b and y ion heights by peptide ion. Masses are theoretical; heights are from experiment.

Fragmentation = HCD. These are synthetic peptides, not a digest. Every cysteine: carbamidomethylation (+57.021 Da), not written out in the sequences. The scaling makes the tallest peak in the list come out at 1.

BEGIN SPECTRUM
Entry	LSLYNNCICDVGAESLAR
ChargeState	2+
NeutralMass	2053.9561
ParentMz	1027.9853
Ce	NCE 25
#Ion m/z	abundance	Annotation
175.119	0.16	y1
201.123	0.03	b2
246.156	0.17	y2
314.207	0.15	b3
359.240	0.06	y3
446.272	0.28	y4
575.315	0.17	y5
646.352	0.12	y6
703.373	0.87	y7
705.357	0.11	b6
789.854	0.13	y14^2
802.442	0.23	y8
871.385	0.24	y15^2
917.469	0.32	y9
927.927	0.17	y16^2
971.443	0.06	y17^2
978.471	0.06	b8
1077.499	1.00	y10
1190.583	0.53	y11
1253.529	0.12	b10
1350.614	0.36	y12
1352.597	0.06	b11
1464.657	0.38	y13
1578.700	0.32	y14
END SPECTRUM

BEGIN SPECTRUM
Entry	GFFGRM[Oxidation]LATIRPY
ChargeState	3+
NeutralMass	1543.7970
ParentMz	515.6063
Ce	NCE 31
#Ion m/z	abundance	Annotation
182.081	0.04	y1
205.097	0.15	b2
279.134	0.08	y2
325.187	0.02	y5^2
352.166	0.01	b3
356.665	0.02	b6^2
413.207	0.02	b7^2
435.235	0.09	y3
548.319	0.13	y4
568.816	0.02	y9^2
597.327	0.44	y10^2
649.367	0.51	y5
670.861	1.00	y11^2
712.324	0.03	b6
720.404	0.14	y6
825.408	0.02	b7
833.488	0.02	y7
896.445	0.01	b8
END SPECTRUM

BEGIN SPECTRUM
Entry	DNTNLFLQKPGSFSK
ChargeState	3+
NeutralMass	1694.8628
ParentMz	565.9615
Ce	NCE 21
#Ion m/z	abundance	Annotation
230.077	0.30	b2
311.663	0.02	y6^2
331.125	0.08	b3
375.711	0.08	y7^2
439.740	0.05	y8^2
445.168	0.02	b4
496.282	0.15	y9^2
558.252	0.05	b5
569.816	0.43	y10^2
622.320	0.18	y6
626.358	0.30	y11^2
683.380	0.48	y12^2
733.904	1.00	y13^2
790.925	0.02	y14^2
END SPECTRUM

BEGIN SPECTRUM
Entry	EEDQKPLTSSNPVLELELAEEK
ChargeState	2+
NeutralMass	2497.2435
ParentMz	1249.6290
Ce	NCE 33
#Ion m/z	abundance	Annotation
147.113	0.21	y1
259.092	0.51	b2
276.155	0.60	y2
374.119	0.33	b3
405.198	0.48	y3
476.235	1.00	y4
502.178	0.54	b4
589.319	0.90	y5
630.273	0.21	b5
663.812	0.06	b12^2
713.346	0.10	b13^2
718.362	0.64	y6
727.326	0.21	b6
769.888	0.04	b14^2
779.404	0.12	y14^2
831.446	0.67	y7
834.410	0.15	b15^2
840.410	0.33	b7
934.996	0.07	y17^2
941.457	0.22	b8
960.488	0.63	y8
999.044	0.22	y18^2
1028.490	0.07	b9
1063.073	0.07	y19^2
1073.573	0.58	y9
1172.641	0.06	y10
1229.564	0.30	b11
1269.694	1.00	y11
1383.737	0.13	y12
1425.686	0.10	b13
1470.769	0.27	y13
1538.770	0.07	b14
1557.801	0.27	y14
1658.848	0.24	y15
1771.932	0.07	y16
1868.985	0.82	y17
END SPECTRUM

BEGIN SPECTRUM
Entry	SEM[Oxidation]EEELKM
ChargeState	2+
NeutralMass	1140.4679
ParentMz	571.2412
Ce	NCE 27
#Ion m/z	abundance	Annotation
150.058	0.34	y1
217.082	0.64	b2
278.153	0.74	y2
364.117	0.20	b3
391.237	0.26	y3
463.204	0.50	y7^2
493.160	0.13	b4
496.716	0.04	b8^2
520.280	0.19	y4
527.725	0.09	y8^2
622.202	0.14	b5
649.323	0.27	y5
751.245	0.29	b6
778.365	0.49	y6
864.329	0.25	b7
925.401	1.00	y7
992.424	0.03	b8
1054.443	0.02	y8
END SPECTRUM

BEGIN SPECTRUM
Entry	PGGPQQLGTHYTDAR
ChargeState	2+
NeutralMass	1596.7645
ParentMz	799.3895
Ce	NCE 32
#Ion m/z	abundance	Annotation
155.081	0.07	b2
175.119	0.18	y1
212.103	0.13	b3
246.156	1.00	y2
309.156	0.05	b4
361.183	0.06	y3
437.214	0.17	b5
462.231	0.13	y4
565.273	0.17	b6
581.286	0.03	y10^2
625.294	0.19	y5
676.815	0.04	b13^2
678.357	0.09	b7
693.842	0.12	y12^2
722.352	0.16	y13^2
735.378	0.04	b8
750.863	0.15	y14^2
762.353	0.22	y6
836.426	0.02	b9
863.401	0.12	y7
920.422	0.80	y8
973.485	0.07	b10
1033.506	0.45	y9
1136.548	0.03	b11
1161.565	0.21	y10
1289.623	0.04	y11
1352.623	0.15	b13
1423.660	0.03	b14
1500.719	0.05	y14
END SPECTRUM

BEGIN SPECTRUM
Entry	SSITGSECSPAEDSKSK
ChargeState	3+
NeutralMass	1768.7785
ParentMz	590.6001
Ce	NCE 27
#Ion m/z	abundance	Annotation
175.071	0.08	b2
234.145	0.02	y2
288.155	0.03	b3
389.203	0.07	b4
431.219	0.07	y8^2
449.272	0.03	y4
474.735	0.02	y9^2
554.751	0.03	y10^2
564.299	0.03	y5
619.272	0.03	y11^2
662.788	0.10	y12^2
691.299	0.49	y13^2
693.341	0.03	y6
741.822	1.00	y14^2
764.378	0.03	y7
798.365	0.26	y15^2
841.881	0.02	y16^2
861.431	0.15	y8
948.463	0.06	y9
1108.494	0.04	y10
END SPECTRUM